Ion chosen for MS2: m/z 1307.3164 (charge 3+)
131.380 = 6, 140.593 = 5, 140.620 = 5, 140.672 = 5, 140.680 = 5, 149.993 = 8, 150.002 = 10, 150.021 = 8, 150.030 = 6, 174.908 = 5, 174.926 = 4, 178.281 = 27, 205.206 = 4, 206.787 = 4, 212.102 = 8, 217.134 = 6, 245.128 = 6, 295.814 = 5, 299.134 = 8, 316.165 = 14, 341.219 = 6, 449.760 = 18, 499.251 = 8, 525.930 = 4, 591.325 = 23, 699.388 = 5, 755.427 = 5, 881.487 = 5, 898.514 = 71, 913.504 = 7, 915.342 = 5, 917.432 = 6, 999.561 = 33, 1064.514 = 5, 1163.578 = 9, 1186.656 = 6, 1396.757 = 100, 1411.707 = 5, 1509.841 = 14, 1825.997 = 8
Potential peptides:
#1 QLVSC[Carbamidomethyl]LESFVNQEDSASSNPFALPNSVTPPLPTFAR, fairly confident
Monoisotopic mass: 3918.9098 Da
Share of listed intensity explained: 70%
From protein: GATOR2 complex protein WDR59 (WDR59, Q6PJI9)
Location: 486-521
Peaks accounted for:
y5 591.325
y8 898.514
y8 2+ 449.760
y9 999.561
y13 1396.757
y14 1509.841
y14 2+ 755.427
b3 341.219
b8 917.432
b9 1064.514
b10 1163.578
y8-NH3 881.487
int(NP) 212.102
int(PF-CO) 217.134
int(PF) 245.128
int(SNP) 299.134
int(PFA) 316.165
int(PNSVT) 499.251

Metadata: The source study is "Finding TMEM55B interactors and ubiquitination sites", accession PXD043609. Source organism: Homo sapiens. The study asks how the lysosomal protein TMEM55B coordinates cellular responses to oxidative stress. GFP-tagged TMEM55B (wild type or the PPXY-motif mutant P66A) was immunoprecipitated from U2OS cells treated with or without sodium arsenite, and the interactors and ubiquitination sites of TMEM55B were identified by mass spectrometry. Sample details: strain: U2OS; material: cells; genotype: overexpression of TMEM55B-GFP; extract: GFP immunoprecipitation, gel bands. The proteins were cleaved with trypsin. MS/MS on Orbitrap Fusion Lumos, fragmentation by HCD.